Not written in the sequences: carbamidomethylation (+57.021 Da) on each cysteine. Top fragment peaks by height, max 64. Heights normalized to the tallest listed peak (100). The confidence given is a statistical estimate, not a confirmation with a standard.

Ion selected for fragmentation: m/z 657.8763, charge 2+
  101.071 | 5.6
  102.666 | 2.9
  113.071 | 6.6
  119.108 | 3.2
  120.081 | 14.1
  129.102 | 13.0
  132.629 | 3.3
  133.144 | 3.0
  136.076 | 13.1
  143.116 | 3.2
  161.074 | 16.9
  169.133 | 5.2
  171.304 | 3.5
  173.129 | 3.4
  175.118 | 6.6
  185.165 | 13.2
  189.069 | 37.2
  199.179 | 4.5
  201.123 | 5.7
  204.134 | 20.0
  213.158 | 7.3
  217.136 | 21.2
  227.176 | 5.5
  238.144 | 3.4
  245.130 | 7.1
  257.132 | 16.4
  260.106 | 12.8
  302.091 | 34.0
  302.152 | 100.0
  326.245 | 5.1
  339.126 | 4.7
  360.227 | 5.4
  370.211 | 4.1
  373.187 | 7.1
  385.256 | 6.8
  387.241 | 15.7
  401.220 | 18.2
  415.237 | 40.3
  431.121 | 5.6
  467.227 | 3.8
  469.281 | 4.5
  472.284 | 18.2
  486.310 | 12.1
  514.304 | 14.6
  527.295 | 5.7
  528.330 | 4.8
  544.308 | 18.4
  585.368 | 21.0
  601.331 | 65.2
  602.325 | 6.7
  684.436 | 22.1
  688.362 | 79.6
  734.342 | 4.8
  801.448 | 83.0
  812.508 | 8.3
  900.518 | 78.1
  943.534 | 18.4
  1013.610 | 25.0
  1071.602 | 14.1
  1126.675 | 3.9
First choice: GMLIVLSGPSGVGK - 99%
Elemental formula: C58H103N15O17S
Monoisotopic mass: 1313.7377 Da
Precursor mass error: +0.3 ppm
Explained intensity: 68%
Order not shown by the fragments: G1-M2, P9-S10, G11-V12, G13-K14
Matched peaks: 204.134 = y2; 360.227 = y4; 544.308 = y6; 601.331 = y7; 688.362 = y8; 801.448 = y9; 401.220 = y9++; 900.518 = y10; 1013.610 = y11; 1126.675 = y12; 189.069 = b2; 302.152 = b3; 415.237 = b4; 514.304 = b5; 129.102 = y1-H2O; 161.074 = a2; 387.241 = a4; 486.310 = a5; 173.129 = internal LS-CO; 185.165 = internal IV-CO; 199.179 = internal LI-CO; 201.123 = internal LS; 213.158 = internal IV; 227.176 = internal LI; 326.245 = internal LIV
Looks chimeric with: IMQMQVLSPLR (2+), giving 175.118 = y1; 245.130 = b2; 373.187 = b3; 385.256 = y3; 472.284 = y4; 585.368 = y5; 684.436 = y6; 943.534 = y8; 1071.602 = y9

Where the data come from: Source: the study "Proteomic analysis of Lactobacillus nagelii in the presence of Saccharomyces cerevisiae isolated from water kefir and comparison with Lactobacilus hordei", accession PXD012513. Sample details: organism: Liquorilactobacillus hordei; strain: TMW 1.1822; material: whole culture cells; treatment: none (single culture); time: 10 hour; medium: water kefir medium. Proteins were proteolysed with trypsin. Spectra were acquired by HCD fragmentation; the instrument was Q Exactive HF.